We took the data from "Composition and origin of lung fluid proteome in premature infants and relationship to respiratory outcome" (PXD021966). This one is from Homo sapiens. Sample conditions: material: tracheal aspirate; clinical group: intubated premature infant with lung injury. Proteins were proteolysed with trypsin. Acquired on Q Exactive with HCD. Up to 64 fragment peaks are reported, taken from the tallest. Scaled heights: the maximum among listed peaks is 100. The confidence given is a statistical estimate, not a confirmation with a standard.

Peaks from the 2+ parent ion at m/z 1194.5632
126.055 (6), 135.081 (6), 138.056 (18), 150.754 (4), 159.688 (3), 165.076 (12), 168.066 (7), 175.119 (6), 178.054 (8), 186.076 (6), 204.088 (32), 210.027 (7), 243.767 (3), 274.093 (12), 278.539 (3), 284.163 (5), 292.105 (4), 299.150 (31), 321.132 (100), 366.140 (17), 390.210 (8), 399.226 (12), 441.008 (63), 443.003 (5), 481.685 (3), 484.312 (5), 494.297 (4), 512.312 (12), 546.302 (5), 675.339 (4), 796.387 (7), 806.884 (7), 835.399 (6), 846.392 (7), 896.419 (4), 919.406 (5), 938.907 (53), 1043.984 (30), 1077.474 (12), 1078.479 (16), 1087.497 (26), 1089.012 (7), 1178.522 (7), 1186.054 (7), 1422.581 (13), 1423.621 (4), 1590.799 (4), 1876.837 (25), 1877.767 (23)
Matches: {"LTSPLPEEVDETSAEDEGVSQR": "very high"}
Molecular formula: C98H158N26O43; Precursor error: +6.0 ppm; Share of listed intensity explained: 38%; Bonds covered: 12 of 21; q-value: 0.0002; From protein: Chloride intracellular channel protein 1 (CLIC1, O00299); Position in protein: 144-165; Measured neutral mass: 2387.112 Da; Specificity: one end was not made by the enzyme; Order not fixed by the main ion series: L1-T2, P6-V9, D10-E11, S13-A14, E15-D16, G18-V19, S20-Q21
Identified fragments:
- y(17)^2, 938.907
- y(19)^2, 1043.984
- y(20)^2, 1087.497
- y(17), 1876.837
- y(20)-H2O^2, 1078.479
- y(13), 1422.581
- b(4), 399.226
- y(10), 1077.474
- b(5), 512.312
- y(3), 390.210
- y(11), 1178.522
- prec-NH3^2, 1186.054
- y(1), 175.119
- y(8), 919.406
- a(5), 484.312
- b(3)-H2O, 284.163
- y(5), 546.302
- b(5)-H2O, 494.297
- y(6), 675.339